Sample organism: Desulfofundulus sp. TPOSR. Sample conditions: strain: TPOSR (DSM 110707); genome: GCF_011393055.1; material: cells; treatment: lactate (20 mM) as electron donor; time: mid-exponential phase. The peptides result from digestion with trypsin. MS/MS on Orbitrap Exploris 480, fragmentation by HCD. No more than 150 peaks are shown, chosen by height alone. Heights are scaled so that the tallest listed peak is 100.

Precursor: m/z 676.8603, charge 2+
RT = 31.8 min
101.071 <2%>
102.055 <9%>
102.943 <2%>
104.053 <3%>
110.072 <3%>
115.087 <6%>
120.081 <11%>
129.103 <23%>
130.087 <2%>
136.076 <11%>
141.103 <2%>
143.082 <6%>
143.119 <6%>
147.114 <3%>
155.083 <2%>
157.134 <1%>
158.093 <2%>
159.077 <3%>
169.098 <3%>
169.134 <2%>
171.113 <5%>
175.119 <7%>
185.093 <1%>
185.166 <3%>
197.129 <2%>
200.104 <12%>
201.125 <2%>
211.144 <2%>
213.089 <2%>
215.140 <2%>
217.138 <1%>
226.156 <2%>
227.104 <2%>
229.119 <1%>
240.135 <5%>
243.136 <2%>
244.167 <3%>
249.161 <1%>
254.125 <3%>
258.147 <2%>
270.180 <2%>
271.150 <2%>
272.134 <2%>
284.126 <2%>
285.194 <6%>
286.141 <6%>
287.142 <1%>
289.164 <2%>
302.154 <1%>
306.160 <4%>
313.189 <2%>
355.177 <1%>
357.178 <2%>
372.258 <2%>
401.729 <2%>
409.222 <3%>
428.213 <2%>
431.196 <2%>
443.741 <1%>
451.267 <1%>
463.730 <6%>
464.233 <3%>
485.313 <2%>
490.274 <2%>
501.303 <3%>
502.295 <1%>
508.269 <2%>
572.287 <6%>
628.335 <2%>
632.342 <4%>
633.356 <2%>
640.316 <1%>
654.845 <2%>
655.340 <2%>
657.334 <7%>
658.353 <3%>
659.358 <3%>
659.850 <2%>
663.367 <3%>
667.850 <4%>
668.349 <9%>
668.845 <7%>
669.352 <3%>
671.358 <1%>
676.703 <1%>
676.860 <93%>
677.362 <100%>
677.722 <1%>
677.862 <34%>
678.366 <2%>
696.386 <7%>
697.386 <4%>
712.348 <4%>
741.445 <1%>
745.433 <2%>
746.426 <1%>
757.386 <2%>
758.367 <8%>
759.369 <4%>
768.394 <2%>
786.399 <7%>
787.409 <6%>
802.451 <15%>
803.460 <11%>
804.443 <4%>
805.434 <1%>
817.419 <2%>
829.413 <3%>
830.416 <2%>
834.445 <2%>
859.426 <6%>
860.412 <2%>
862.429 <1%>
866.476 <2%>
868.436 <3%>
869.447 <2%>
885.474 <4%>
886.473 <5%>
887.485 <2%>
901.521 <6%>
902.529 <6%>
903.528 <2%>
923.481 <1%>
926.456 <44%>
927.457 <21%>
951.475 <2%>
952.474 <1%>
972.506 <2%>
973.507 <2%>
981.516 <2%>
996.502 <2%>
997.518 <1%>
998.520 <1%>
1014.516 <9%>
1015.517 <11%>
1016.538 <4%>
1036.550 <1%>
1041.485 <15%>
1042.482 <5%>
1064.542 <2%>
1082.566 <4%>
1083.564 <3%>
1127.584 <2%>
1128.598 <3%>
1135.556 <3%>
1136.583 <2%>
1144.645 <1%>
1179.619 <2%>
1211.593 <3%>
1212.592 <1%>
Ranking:
- NRTLGDFFLGGR 99%
Formula: C60H93N19O17; Matched intensity: 42%; Backbone bonds with an ion: 7 of 11; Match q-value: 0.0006; Protein: Solute:Na+ symporter, SSS family (SAMN02745219_02828, A0A1M6KAJ2); Position in protein: 24-35; Stretches of unproven order: N1-R2, G5-D6
What each peak is:
120.081: Imm-F
158.093: y1-17
175.119: y1
254.125: b2-17
271.150: b2
272.134: y3-17
289.164: y3
355.177: b3-17
640.316: b6-17
657.334: b6
667.850: precursor-18^2+
668.349: precursor-17^2+
668.845: precursor-17^2+ isotope
669.352: precursor-17^2+ 2nd isotope
676.860: precursor^2+
677.362: precursor^2+ isotope
677.862: precursor^2+ 2nd isotope
678.366: precursor^2+ 3rd isotope
696.386: y6
697.386: y6 isotope
786.399: b7-18
787.409: b7-18 isotope
868.436: y8
869.447: y8 isotope
923.481: a8
951.475: b8
952.474: b8 isotope
981.516: y9
1064.542: b9
1082.566: y10
1083.564: y10 isotope